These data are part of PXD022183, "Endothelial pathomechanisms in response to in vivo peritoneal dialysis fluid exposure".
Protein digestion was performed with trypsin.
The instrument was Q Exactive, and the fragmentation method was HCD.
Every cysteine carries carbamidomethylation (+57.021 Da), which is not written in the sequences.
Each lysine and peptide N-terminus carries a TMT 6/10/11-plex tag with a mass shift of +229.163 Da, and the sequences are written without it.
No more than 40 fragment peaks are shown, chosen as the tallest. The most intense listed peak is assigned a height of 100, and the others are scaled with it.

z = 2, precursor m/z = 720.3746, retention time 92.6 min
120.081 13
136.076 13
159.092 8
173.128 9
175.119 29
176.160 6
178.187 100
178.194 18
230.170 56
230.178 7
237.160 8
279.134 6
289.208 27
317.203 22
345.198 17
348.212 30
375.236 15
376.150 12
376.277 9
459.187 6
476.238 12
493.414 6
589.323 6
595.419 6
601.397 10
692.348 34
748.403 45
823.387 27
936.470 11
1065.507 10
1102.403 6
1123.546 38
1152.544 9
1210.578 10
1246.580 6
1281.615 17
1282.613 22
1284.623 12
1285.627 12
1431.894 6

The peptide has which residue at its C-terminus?
R, that is, arginine.

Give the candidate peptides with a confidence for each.
SPYDMLESIR [very strong, 99%]

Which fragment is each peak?
  175.119 y1
  375.236 y3
  748.403 y6
  1123.546 y9
  317.203 b1
  692.348 b4
  823.387 b5
  936.470 b6
  1065.507 b7
  1152.544 b8
  289.208 a1
  376.150 internal PYD
  136.076 Imm-Y
  230.170 intact tag

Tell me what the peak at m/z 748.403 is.
That's y6 at m/z 748.403, in other words the last 6 residues (MLESIR), charge 1+.

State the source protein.
Annexin A2 (ANXA2, P07355), residues 236 to 245 (not unique: other genes encoding it, 1).

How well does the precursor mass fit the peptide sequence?
Computed m/z 720.3737, giving +1.2 ppm error.